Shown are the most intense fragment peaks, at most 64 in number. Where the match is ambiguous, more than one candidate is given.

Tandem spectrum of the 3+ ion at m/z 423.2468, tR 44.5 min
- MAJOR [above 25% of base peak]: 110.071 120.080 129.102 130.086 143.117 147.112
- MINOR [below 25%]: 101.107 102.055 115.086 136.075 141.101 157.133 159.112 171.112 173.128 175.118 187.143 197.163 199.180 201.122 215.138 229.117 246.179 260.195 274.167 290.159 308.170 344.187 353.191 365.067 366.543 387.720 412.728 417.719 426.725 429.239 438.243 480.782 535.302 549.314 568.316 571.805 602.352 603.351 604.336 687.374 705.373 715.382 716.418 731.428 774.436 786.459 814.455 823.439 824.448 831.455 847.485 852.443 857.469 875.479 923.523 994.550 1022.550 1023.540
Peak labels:
mz,ion
147.112,y1 +K
246.179,y2 +V
480.782,y9(2+)
549.314,y10(2+) +H
366.543,y10(3+)
171.112,b2 +GL
308.170,b3 +H
535.302,b5 +AR
774.436,b8 +PAA
387.720,b8(2+)
875.479,b9 +T
438.243,b9(2+)
1022.550,b10 +F
129.102,y1-18
130.086,y1-17
274.167,y5-18(2+)
290.159,b3-18
857.469,b9-18
429.239,b9-18(2+)
143.117,a2
847.485,a9
994.550,a10
101.107,immonium K
110.071,immonium H
120.080,immonium F
First choice: GLHARPAATFVK
Posterior probability: 99%
Not ruled out: none close
PTMs: none
Molecular formula: C58H94N18O14
Precursor error: -0.9 ppm
Matched intensity: 67%
Cleavages seen: 7 of 11
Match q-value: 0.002
Neutral mass: 1266.719 Da

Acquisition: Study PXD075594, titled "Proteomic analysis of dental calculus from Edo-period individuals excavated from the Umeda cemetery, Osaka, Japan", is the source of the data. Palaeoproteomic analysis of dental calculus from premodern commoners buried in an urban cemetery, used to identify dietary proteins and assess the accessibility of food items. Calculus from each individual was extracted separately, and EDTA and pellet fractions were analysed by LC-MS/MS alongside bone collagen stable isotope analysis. Conditions of this sample: organism: Homo sapiens; material: dental calculus (archaeological). Digested with trypsin. The fragmentation method was HCD, and the measurements were made on Q Exactive Plus.